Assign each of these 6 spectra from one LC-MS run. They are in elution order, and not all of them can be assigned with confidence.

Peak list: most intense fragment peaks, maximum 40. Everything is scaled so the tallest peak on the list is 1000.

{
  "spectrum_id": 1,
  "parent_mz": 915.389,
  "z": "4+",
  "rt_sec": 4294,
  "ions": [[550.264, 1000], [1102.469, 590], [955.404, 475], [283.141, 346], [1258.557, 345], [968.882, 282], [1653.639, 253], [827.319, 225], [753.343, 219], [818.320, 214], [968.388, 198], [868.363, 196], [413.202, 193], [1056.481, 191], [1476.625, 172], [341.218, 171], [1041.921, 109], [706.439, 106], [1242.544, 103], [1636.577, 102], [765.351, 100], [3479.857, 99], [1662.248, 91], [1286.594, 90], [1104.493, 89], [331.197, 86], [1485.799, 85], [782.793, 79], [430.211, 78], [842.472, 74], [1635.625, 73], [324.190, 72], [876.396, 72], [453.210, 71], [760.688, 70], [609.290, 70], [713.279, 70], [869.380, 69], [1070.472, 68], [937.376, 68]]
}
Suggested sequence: AAC(+57.02)DHMHDWWNGTAPGQFVSMGVFSDGSYDSPK via the M+1 peak (0.90)
Molecular formula: C160H221N43O51S3
Share of listed intensity explained: 57%
Source protein: Malate dehydrogenase (Mdh1, Q9VKX2)
Identified fragments:
331.197: y3
609.290: y5
753.343: y7
868.363: y8
955.404: y9
1102.469: y10
1258.557: y12
1476.625: y14
1653.639: b14
827.319: b14++
968.388: b17++
1041.921: b18++
782.793: b13-H2O++
1635.625: b14-H2O
818.320: b14-H2O++
283.141: internal PGQ
430.211: internal PGQF
968.882: b17++ isotope

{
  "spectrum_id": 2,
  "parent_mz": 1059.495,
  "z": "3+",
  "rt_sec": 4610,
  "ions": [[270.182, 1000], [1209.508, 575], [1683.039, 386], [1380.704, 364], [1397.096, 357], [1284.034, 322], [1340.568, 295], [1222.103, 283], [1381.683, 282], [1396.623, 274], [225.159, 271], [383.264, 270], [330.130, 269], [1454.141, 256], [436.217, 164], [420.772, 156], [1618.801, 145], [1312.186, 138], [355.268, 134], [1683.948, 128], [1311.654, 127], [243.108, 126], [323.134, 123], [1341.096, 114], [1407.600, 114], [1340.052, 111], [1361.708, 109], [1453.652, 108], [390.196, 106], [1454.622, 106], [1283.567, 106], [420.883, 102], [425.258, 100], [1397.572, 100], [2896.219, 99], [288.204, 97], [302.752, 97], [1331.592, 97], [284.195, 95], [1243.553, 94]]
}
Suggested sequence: GLVILNFPCNQFGSQMPEADGEAMVCHLR (0.80)
Identified fragments:
288.204: y2
425.258: y3
1284.034: y23++
1341.096: y24++
1454.141: y26++
270.182: b3
383.264: b4
1618.801: b15
355.268: a4

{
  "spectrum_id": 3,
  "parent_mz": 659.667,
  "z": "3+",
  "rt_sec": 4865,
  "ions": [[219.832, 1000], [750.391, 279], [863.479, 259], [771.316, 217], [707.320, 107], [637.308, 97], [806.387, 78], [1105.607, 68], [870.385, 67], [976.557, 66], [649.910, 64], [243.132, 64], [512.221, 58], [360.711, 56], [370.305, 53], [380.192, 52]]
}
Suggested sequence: LEHWALLLEVMQSMM(+15.99)K via the M+2 peak (0.50); alternatively LEHWALLLEVMQSM(+15.99)MK via the M+2 peak (0.45)
Source protein: Eukaryotic translation initiation factor 3 subunit C (eIF3c, A1ZAX1)
Identified fragments for the leading candidate:
512.221: y4
771.316: y6
870.385: y7
243.132: b2
380.192: b3
637.308: b5
750.391: b6
863.479: b7
976.557: b8
1105.607: b9
707.320: y6-CH4SO
806.387: y7-CH4SO

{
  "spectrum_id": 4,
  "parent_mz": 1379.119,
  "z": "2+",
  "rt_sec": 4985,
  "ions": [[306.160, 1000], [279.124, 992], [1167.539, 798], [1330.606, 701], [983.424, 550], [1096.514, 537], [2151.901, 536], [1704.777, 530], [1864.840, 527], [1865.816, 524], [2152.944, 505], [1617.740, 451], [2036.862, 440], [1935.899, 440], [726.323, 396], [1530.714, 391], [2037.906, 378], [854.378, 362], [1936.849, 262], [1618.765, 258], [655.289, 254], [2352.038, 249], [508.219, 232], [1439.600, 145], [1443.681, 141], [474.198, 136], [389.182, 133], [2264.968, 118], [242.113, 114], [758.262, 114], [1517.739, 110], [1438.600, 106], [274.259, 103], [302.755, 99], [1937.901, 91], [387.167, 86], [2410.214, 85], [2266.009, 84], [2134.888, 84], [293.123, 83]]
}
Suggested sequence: GPSYSIDTAC(+57.02)SSSLYALEQAFSDMR via the M+1 peak (0.99)
Molecular formula: C117H178N30O43S2
Share of listed intensity explained: 61%
Identified fragments:
306.160: y2
508.219: y4
655.289: y5
726.323: y6
854.378: y7
983.424: y8
1096.514: y9
1167.539: y10
1330.606: y11
1443.681: y12
1530.714: y13
1617.740: y14
1704.777: y15
1864.840: y16
2151.901: y19
2352.038: y21
242.113: b3
2134.888: y19-NH3
387.167: b4-H2O
474.198: b5-H2O

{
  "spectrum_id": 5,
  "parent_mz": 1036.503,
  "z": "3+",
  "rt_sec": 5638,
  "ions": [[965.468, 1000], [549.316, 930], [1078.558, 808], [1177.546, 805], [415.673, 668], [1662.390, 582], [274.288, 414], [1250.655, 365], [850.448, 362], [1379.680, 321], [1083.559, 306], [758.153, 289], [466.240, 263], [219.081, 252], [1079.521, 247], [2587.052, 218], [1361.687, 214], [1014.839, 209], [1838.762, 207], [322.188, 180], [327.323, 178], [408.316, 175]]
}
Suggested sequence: MPVIGIGTWQASDEEIETAIDAALEAGYR via the M+1 peak (0.75); alternatively MPVIGIGTWQ(+0.98)ASDEEIETAIDAALEAGYR (0.10)
Source protein: LD24679p (Ar5, Q9VHX4)
Identified fragments for the leading candidate:
466.240: y4
850.448: y8
965.468: y9
1078.558: y10
1250.655: y12
1379.680: y13
1083.559: b10
1361.687: y13-H2O

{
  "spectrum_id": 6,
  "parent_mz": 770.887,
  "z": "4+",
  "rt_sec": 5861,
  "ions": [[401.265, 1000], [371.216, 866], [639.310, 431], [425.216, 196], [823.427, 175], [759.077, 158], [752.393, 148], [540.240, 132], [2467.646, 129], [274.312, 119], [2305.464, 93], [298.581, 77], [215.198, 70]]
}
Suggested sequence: LGLIDDMFAMVQAGHASTADVLALVDSYR via the M+1 peak (0.60)
Identified fragments:
425.216: y3
540.240: y4
639.310: y5
752.393: y6
823.427: y7

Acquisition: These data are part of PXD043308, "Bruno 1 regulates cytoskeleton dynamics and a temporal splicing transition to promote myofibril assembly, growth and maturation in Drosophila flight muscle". This one is from Drosophila melanogaster. Recorded for this sample: material: flight muscle. The enzyme used for digestion was trypsin. Peptides were fragmented with HCD and the spectra were recorded on Q Exactive HF.